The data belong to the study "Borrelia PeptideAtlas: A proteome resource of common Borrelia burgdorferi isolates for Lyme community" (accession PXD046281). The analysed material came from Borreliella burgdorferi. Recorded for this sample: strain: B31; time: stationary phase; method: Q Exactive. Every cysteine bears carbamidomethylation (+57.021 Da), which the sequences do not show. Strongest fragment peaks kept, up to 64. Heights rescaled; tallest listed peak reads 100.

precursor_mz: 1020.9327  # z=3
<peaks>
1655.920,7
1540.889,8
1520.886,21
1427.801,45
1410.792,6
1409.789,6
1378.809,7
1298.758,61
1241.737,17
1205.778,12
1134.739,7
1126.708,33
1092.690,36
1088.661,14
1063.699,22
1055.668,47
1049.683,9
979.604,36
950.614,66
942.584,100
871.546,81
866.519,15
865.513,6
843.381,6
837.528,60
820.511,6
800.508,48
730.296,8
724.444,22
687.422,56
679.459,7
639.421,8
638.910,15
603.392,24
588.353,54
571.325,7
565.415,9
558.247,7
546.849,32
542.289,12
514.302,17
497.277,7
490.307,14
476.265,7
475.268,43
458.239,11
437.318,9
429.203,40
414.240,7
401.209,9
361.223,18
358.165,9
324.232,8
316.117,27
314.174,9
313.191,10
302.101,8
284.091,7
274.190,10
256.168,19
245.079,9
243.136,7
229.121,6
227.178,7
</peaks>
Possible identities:
1) [+42.0106]-VLGTN[+0.9840]KPLLIIAEDIEGDALAALVLNSVR [0.90]
PTMs: acetylation on the N-terminus and deamidation on N5 | Calculated monoisotopic mass: 3059.7118 Da | Share of listed intensity explained: 77% | Bonds covered: 20 of 28
Ion assignments:
m/z 227.178: a2
m/z 229.121: internal DI
m/z 243.136: internal IE
m/z 245.079: internal ED
m/z 256.168: internal ALA
m/z 274.190: y2
m/z 284.091: internal EGD-H2O
m/z 302.101: internal EGD
m/z 314.174: internal IAE
m/z 316.117: internal AED
m/z 324.232: internal PLL
m/z 358.165: internal EDI
m/z 361.223: y3
m/z 414.240: internal VLNS
m/z 429.203: internal IAED
m/z 437.318: internal PLLI
m/z 458.239: y4-NH3
m/z 475.268: y4
m/z 476.265: y4 M+1
m/z 490.307: b9++
m/z 546.849: b10++
m/z 571.325: y5-NH3
m/z 588.353: y5
m/z 603.392: b11++
m/z 638.910: b12++
m/z 639.421: b12++ M+1
m/z 687.422: y6
m/z 800.508: y7
m/z 866.519: b8
m/z 871.546: y8
m/z 942.584: y9
m/z 979.604: b9
m/z 1055.668: y10
m/z 1092.690: b10
m/z 1126.708: y11
m/z 1205.778: b11
m/z 1241.737: y12
m/z 1298.758: y13
m/z 1409.789: y14-H2O
m/z 1410.792: y14-NH3
m/z 1427.801: y14
m/z 1520.886: b14
m/z 1540.889: y15
m/z 1655.920: y16